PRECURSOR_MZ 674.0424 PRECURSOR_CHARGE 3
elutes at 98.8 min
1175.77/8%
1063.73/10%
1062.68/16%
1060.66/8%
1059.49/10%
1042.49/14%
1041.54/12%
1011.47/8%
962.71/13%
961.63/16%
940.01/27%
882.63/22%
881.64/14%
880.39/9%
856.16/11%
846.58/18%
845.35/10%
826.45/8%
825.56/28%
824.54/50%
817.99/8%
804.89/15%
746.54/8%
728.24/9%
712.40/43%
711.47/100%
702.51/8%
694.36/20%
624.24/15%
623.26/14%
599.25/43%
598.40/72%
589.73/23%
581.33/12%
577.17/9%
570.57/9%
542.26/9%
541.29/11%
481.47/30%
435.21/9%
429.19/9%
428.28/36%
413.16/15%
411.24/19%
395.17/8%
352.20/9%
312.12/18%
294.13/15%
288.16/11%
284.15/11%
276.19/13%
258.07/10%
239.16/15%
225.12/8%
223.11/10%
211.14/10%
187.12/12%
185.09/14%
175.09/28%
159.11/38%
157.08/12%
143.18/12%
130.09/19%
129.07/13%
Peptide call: SSHTWFVLTHLLGLPGVR
Assignment confidence: 0.99
Close rivals: nothing close
Formula: C95H146N26O23
Theoretical neutral mass: 2019.1054 Da
Error: -0.0 ppm
Share of listed intensity explained: 57%
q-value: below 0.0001
From protein: Sulfurtransferase (MSMEG_1809, A0QTE3)
Location: 251-268
Taxon: Mycolicibacterium smegmatis
Measured neutral mass: 2019.105 Da
Order not shown by the fragments: S1-H3, W5-F6, P15-R18
Marked peaks:
imm W 159.11
y1 or b2 175.09
a3 284.15
b3-H2O 294.13
b3 312.12
b4-H2O 395.17
y4-NH3 411.24
b4 413.16
y4 428.28
y4 M+1 429.19
y9++ 481.47
y5 541.29
y6-NH3 or b5-H2O 581.33
y6 598.40
y7 711.47
y7 M+1 712.40
b6-H2O 728.24
b6 746.54
y8 824.54
y8 M+1 825.56
b7 or b15++ 845.35
y9 961.63
b9-H2O 1041.54
b9 1059.49
b9 M+1 1060.66
y10 1062.68
y10 M+1 1063.73
y11 1175.77

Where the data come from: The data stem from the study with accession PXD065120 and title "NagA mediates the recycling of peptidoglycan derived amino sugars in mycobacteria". Sample: Mycolicibacterium smegmatis. Sample conditions: material: whole cells; medium: Middlebrook 7H9; time: mid-exponential phase (OD600 0.8); genotype: nagA deletion mutant. Cleavage enzyme: trypsin. Data acquired on Orbitrap Fusion. MS2 resolution: low (0.5 m/z tolerance).